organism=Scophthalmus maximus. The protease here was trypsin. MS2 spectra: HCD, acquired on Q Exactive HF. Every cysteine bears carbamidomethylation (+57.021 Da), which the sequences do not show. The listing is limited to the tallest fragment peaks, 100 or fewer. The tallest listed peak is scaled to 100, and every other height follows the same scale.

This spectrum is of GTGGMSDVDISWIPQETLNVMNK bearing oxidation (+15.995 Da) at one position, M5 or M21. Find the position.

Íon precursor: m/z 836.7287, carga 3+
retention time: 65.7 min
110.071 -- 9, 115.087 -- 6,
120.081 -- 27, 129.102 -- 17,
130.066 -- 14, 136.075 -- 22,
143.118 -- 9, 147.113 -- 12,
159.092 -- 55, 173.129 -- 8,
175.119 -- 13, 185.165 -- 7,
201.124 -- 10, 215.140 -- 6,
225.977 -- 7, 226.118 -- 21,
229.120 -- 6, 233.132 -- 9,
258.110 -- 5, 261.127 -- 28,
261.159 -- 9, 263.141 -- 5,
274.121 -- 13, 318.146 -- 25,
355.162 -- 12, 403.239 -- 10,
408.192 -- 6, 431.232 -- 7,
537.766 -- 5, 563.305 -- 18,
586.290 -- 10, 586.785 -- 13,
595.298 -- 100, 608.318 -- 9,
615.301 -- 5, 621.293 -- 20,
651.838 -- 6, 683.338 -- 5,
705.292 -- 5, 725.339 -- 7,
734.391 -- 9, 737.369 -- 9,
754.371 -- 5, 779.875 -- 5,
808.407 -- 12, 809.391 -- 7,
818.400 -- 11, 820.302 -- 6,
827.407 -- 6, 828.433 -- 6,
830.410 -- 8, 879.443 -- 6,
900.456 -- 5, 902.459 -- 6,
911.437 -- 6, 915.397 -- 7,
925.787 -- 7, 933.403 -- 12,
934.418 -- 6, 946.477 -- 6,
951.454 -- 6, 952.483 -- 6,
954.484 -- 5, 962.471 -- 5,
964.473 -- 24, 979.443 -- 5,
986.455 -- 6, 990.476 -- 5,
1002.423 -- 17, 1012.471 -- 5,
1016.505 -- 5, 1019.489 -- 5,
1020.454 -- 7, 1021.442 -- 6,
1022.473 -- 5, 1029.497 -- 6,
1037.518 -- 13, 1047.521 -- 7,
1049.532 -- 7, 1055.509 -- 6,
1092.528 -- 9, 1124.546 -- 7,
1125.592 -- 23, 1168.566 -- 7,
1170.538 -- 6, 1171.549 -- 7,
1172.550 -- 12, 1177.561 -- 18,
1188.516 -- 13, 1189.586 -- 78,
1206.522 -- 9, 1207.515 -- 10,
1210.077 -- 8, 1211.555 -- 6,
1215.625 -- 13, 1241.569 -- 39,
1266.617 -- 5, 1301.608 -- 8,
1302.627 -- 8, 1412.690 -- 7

With the modification at M21, the peptide reads GTGGMSDVDISWIPQETLNVM[+15.9949]NK. On the basis of y10 2+ at 595.298, y8 at 964.473 and y10 at 1189.586, the site that fits is M21, not M5.

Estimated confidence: 99%
Marked peaks:
- 129.102: y1-H2O
- 147.113: y1
- 159.092: immonium W
- 173.129: int(IS-CO)
- 201.124: int(IS)
- 215.140: int(TL)
- 226.118: int(PQ)
- 229.120: int(DI)
- 258.110: int(QE)
- 261.159: y2
- 274.121: int(SW)
- 355.162: int(PQE)
- 408.192: y3
- 537.766: y9-H2O 2+
- 586.290: y10-H2O 2+
- 586.785: y10-NH3 2+
- 595.298: y10 2+
- 621.293: y5
- 651.838: y11 2+
- 683.338: int(PQETLN)
- 705.292: b8
- 734.391: y6
- 779.875: y13-NH3 2+
- 818.400: y7-NH3
- 820.302: b9
- 902.459: y15 2+
- 915.397: b10-H2O
- 933.403: b10
- 946.477: y8-H2O
- 964.473: y8
- 1002.423: b11-H2O
- 1092.528: y9
- 1125.592: y10-CH4SO
- 1172.550: y10-NH3
- 1188.516: b12-H2O
- 1189.586: y10
- 1206.522: b12
- 1301.608: b13-H2O